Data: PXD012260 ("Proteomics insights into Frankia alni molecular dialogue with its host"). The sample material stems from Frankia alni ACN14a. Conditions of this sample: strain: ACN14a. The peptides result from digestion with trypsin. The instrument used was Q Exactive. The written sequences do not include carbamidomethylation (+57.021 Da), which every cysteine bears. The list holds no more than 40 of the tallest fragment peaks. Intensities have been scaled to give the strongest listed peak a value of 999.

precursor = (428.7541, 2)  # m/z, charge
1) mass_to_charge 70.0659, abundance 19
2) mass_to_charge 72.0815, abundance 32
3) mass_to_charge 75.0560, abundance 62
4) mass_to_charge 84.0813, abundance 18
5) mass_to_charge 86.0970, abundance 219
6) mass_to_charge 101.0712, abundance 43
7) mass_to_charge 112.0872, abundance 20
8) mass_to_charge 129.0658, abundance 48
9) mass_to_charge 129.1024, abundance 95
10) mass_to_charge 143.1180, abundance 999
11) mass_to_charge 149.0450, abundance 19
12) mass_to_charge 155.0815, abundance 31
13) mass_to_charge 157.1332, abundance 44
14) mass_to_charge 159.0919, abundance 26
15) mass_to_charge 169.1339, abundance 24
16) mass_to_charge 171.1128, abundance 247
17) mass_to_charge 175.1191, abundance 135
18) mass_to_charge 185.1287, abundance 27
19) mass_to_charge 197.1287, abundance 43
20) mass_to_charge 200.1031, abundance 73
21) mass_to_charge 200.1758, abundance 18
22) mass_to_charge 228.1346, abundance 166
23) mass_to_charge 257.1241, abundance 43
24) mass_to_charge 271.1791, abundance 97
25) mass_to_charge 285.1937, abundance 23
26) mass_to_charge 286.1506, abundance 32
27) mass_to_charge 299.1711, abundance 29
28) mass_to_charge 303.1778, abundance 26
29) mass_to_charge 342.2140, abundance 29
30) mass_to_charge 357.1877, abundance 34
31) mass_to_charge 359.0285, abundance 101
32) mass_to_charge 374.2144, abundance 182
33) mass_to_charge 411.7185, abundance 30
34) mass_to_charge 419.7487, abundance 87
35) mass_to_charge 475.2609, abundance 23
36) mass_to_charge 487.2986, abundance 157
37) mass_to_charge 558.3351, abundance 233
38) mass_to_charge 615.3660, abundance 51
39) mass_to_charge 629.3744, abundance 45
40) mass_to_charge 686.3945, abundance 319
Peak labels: 175.12 y1 +R, 303.18 y2 +Q, 374.21 y3 +A, 487.30 y4 +I, 558.34 y5 +A, 629.37 y6 +A, 686.39 y7 +G, 171.11 b2 +GI, 228.13 b3 +G, 299.17 b4 +A, 286.15 y2-NH3, 357.19 y3-NH3, 143.12 a2, 419.75 parent-H2O(2+), 129.07 internal GA, 157.13 internal AI-CO, 185.13 internal AI, 200.10 internal AQ, 86.10 imm(L/I), 101.07 imm(Q), 112.09 imm(R-NH3)
Assignment: GIGAAIAQR (99%)
Mods: none; Calculated mass: 855.4926 Da; Backbone bonds with an ion: 7 of 8; Precursor neutral mass: 855.494 Da